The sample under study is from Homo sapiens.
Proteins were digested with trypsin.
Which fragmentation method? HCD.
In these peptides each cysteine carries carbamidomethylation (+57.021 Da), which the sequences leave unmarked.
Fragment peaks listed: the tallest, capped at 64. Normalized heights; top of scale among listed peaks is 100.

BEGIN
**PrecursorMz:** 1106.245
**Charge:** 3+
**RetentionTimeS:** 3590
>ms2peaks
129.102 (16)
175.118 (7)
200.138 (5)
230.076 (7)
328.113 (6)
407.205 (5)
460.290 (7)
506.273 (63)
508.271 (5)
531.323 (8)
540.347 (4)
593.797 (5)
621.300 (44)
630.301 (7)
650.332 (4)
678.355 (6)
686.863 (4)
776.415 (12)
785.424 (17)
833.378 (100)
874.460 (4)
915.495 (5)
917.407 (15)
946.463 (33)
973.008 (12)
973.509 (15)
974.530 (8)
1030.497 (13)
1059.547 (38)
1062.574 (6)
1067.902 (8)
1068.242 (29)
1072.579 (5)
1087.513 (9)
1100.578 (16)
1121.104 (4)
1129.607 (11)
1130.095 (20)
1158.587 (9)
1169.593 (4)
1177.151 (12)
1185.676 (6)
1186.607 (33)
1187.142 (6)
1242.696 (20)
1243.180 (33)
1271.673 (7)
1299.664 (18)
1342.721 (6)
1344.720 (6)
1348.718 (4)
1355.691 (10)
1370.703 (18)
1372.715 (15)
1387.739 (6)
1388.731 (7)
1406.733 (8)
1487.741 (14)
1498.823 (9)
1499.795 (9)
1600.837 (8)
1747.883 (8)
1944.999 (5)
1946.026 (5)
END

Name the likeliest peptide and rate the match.
DNMLRGTEIGVLAKAFIDQGKLIPDDVMTR 0.99

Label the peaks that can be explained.
175.118 -> y_1, 200.138 -> AK internal, 230.076 -> b_2, 328.113 -> PDD internal, 407.205 -> y_3, 460.290 -> KAFI internal, 506.273 -> y_4, 593.797 -> b_11++, 621.300 -> y_5, 630.301 -> b_5, 650.332 -> b_12++, 678.355 -> y_12-NH3++, 686.863 -> y_12++, 776.415 -> b_15-H2O++, 785.424 -> b_15++, 833.378 -> y_7, 874.460 -> y_15++, 915.495 -> b_17++, 917.407 -> b_8, 946.463 -> y_8, 973.008 -> b_18++, 973.509 -> b_18++ isotope, 1030.497 -> b_9, 1059.547 -> y_9, 1067.902 -> y_29+++, 1087.513 -> b_10, 1100.578 -> precursor-NH3+++, 1129.607 -> b_21++, 1242.696 -> b_23++, 1271.673 -> a_12, 1299.664 -> b_12, 1348.718 -> b_25++, 1355.691 -> y_12-NH3, 1370.703 -> b_13, 1372.715 -> y_12, 1487.741 -> y_13, 1600.837 -> y_14, 1747.883 -> y_15, 1944.999 -> b_18